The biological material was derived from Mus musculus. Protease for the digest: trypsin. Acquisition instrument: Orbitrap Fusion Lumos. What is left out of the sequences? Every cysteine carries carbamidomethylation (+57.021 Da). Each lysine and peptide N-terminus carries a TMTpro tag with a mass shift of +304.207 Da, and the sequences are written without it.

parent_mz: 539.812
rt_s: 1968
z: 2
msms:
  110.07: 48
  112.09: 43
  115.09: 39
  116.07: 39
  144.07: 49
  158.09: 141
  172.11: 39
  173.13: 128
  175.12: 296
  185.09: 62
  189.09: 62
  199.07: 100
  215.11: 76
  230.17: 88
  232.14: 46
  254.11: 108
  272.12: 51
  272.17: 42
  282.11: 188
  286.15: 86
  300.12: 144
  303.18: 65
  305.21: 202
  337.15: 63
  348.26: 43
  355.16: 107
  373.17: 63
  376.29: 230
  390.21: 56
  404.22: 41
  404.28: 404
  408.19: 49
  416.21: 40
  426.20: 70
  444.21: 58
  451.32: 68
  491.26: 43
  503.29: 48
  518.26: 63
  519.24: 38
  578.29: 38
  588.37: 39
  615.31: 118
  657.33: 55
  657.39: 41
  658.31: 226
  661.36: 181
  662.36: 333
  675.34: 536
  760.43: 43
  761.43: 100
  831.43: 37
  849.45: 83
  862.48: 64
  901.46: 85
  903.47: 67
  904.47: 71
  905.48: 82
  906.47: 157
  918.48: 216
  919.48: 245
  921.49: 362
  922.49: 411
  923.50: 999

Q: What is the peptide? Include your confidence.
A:
- VPSSTAGR	very high, 99%

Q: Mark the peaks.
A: immonium R-NH3 (112.09); y1-NH3 (158.09); y1 (175.12); y2-NH3 (215.11); y2 (232.14); internal PSS-H2O (254.11); internal PSS (272.12); y3-NH3 (286.15); y3 (303.18); tag ion (305.21); internal PSST (373.17); a1 (376.29); y4 (404.22); b1 (404.28); internal PSSTA (444.21); y5 (491.26); y6 (578.29); b3 (588.37); y7-H2O (657.33); b4-H2O (657.39); y7-NH3 (658.31); y7 (675.34)

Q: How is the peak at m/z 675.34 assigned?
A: m/z 675.34 is identified as y7, representing the last 7 residues (PSSTAGR), charge 1+.

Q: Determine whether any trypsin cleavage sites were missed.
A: None present.

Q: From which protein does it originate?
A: Insulin-like growth factor 2 mRNA-binding protein 2 (Igf2bp2, Q5SF07), residues 509 to 516.

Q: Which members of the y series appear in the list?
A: y1, y2, y3, y4, y5, y6 and y7.